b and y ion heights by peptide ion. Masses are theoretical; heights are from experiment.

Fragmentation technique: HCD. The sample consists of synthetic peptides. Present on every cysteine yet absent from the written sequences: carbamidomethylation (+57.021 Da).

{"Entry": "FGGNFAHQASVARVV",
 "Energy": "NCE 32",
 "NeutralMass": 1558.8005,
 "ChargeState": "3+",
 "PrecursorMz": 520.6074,
 "peak_mz": [118.09, 205.10, 217.15, 262.12, 366.17, 373.26, 376.16, 444.29, 483.78, 519.30, 543.36, 592.83, 630.39, 649.85, 678.36, 701.43, 706.87, 731.33, 829.49, 966.55, 1037.59],
 "RelativeIntensity": [30, 197, 10, 56, 7, 36, 56, 178, 247, 84, 84, 109, 206, 58, 311, 296, 999, 20, 267, 203, 67],
 "ann": ["y1", "b2", "y2", "b3", "b7(2+)", "y3", "b4", "y4", "y9(2+)", "y10(2+)", "y5", "y11(2+)", "y6", "y12(2+)", "y13(2+)", "y7", "y14(2+)", "b7", "y8", "y9", "y10"]}

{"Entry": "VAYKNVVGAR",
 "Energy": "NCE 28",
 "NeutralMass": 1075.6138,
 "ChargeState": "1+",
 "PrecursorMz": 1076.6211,
 "peak_mz": [175.12, 303.18, 334.18, 402.25, 462.27, 501.31, 576.31, 615.36, 675.38, 743.45, 774.45, 831.47, 902.51, 906.52],
 "RelativeIntensity": [943, 190, 176, 257, 133, 283, 510, 147, 999, 214, 999, 204, 648, 131],
 "ann": ["y1", "y3", "b3", "y4", "b4", "y5", "b5", "y6", "b6", "y7", "b7", "b8", "b9", "y8"]}

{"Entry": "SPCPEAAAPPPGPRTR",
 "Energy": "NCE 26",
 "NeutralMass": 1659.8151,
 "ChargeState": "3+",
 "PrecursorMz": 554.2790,
 "peak_mz": [175.12, 185.09, 345.12, 390.73, 439.25, 474.77, 510.29, 545.81, 571.22, 610.33, 642.26, 658.86, 713.29, 738.87, 780.45, 784.33, 877.50],
 "RelativeIntensity": [4, 39, 96, 5, 109, 73, 105, 101, 13, 62, 15, 999, 5, 208, 6, 17, 6],
 "ann": ["y1", "b2", "b3", "y7(2+)", "y8(2+)", "y9(2+)", "y10(2+)", "y11(2+)", "b5", "y12(2+)", "b6", "y13(2+)", "b7", "y14(2+)", "y7", "b8", "y8"]}

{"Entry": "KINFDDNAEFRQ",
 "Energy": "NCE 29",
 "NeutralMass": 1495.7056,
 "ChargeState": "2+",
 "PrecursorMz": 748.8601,
 "peak_mz": [147.08, 242.19, 303.18, 356.23, 450.25, 503.30, 579.29, 618.32, 650.33, 675.83, 733.35, 764.37, 879.40, 918.43, 994.42, 1047.47, 1141.49, 1255.53, 1350.64, 1368.62],
 "RelativeIntensity": [481, 240, 119, 118, 460, 72, 154, 143, 155, 288, 190, 474, 470, 31, 511, 92, 421, 999, 38, 284],
 "ann": ["y1", "b2", "y2", "b3", "y3", "b4", "y4", "b5", "y5", "b11(2+)", "b6", "y6", "y7", "b8", "y8", "b9", "y9", "y10", "b11", "y11"]}